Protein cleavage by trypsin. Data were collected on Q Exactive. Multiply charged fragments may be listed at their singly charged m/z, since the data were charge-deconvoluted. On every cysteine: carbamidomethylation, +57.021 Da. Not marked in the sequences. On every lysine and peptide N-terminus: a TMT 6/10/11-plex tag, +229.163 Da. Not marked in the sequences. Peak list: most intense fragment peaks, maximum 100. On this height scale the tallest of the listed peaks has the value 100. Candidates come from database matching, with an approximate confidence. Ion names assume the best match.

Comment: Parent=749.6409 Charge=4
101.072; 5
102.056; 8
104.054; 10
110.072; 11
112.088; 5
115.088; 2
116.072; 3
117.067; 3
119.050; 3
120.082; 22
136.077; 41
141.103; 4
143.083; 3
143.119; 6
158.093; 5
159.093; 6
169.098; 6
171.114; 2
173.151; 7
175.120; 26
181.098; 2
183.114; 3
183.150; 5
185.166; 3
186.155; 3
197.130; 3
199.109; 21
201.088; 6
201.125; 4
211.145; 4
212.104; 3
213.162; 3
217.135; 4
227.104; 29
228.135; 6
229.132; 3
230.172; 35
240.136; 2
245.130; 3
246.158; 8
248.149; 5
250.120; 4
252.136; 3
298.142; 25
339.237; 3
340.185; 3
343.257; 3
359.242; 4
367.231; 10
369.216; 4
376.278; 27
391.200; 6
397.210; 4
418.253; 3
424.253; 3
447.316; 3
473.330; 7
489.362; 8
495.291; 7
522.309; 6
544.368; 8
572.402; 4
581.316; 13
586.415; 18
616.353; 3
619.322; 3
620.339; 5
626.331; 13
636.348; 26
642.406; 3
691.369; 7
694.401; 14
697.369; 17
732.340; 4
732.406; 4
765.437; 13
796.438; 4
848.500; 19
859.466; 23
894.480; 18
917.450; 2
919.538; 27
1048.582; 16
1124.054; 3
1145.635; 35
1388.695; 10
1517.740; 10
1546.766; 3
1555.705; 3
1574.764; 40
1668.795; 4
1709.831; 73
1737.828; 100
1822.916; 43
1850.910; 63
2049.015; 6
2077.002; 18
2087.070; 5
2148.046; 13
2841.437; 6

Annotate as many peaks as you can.
175.120 = y1, 246.158 = y2, 359.242 = y3, 522.309 = y4, 636.348 = y5, 848.500 = y7, 919.538 = y8, 1048.582 = y9, 1145.635 = y10, 367.231 = b1, 424.253 = b2, 495.291 = b3, 248.149 = b3²⁺, 626.331 = b4, 697.369 = b5, 796.438 = b6, 1388.695 = b11, 1517.740 = b12, 1574.764 = b13, 1737.828 = b14, 1850.910 = b15, 2077.002 = b17, 2148.046 = b18, 1124.054 = b19²⁺, 158.093 = y1-NH3, 229.132 = y2-NH3, 619.322 = y5-NH3, 732.406 = y6-NH3, 340.185 = b5-H2O²⁺, 339.237 = a1, 1546.766 = a13, 1709.831 = a14, 1822.916 = a15, 2049.015 = a17, 143.119 = AV-CO internal, 171.114 = AV internal, 183.114 = VT-H2O internal, 183.150 = LP-CO internal, 185.166 = VL-CO internal, 199.109 = PE-CO internal, 201.088 = EA internal, 201.125 = VT internal, 211.145 = LP internal, 213.162 = VL internal, 227.104 = PE internal, 228.135 = LN internal, 298.142 = PEA internal, 391.200 = LNY internal, 397.210 = PEAV internal, 102.056 = imm. E, 104.054 = imm. M, 110.072 = imm. H, 112.088 = imm. R-NH3, 136.077 = imm. Y, 230.172 = tag ion

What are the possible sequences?
HGAMAVTGYRDEGYLPEAVLNYLAR
Probability correct: 0.99

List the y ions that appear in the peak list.
y1, y2, y3, y4, y5, y7, y8, y9 and y10.